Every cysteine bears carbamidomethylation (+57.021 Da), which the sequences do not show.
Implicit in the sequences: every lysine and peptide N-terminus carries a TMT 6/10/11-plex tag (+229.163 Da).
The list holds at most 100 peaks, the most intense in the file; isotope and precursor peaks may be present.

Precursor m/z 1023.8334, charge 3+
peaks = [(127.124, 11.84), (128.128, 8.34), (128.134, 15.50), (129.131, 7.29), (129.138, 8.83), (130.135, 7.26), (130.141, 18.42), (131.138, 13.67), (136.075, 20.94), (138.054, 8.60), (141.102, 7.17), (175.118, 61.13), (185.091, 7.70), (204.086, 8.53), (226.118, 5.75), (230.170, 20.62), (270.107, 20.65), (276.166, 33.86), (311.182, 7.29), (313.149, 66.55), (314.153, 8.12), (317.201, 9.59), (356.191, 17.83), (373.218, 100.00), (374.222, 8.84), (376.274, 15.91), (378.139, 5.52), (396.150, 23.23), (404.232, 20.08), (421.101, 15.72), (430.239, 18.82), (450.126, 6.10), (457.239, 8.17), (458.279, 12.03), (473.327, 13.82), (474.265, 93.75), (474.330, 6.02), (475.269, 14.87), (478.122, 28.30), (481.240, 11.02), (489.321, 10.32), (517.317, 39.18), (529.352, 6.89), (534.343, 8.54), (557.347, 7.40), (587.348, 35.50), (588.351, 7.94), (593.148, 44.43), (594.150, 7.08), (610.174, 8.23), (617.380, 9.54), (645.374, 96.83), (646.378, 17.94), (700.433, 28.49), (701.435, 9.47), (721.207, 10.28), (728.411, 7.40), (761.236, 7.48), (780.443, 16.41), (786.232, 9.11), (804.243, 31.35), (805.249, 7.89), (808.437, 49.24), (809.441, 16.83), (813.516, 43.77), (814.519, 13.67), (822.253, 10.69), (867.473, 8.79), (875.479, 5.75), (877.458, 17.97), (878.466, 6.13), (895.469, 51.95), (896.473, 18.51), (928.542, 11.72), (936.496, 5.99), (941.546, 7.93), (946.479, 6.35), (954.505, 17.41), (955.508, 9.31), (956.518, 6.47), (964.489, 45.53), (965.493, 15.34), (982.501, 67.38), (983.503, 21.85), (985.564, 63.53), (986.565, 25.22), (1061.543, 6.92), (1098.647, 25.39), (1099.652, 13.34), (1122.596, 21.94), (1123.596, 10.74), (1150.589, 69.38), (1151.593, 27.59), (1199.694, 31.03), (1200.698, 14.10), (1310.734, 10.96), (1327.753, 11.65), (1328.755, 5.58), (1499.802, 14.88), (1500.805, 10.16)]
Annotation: no ion series assigned
Shortlist: no peptide assigned

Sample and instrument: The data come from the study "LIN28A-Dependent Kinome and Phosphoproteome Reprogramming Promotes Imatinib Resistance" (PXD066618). Species sampled: Homo sapiens. The study compares the proteome and phosphoproteome of the K562 chronic myeloid leukemia cell line with an imatinib-resistant derivative (ImR), cultured with or without imatinib, to find mediators of tyrosine kinase inhibitor resistance. Further TMT plexes compare ImR cells with LIN28A shRNA knockdown against scrambled control, and K562 cells overexpressing LIN28A against empty vector. Each run is a high-pH fraction of one multiplexed TMT-11plex pool, so conditions are mixed within each run. Sample conditions: material: cells; medium: IMDM with GlutaMAX and 10% fetal bovine serum; extract: pSer/pThr phosphopeptides (Ti4+-IMAC). Proteins were subjected to digestion with trypsin. Acquisition details: instrument Q Exactive Plus, fragmentation HCD.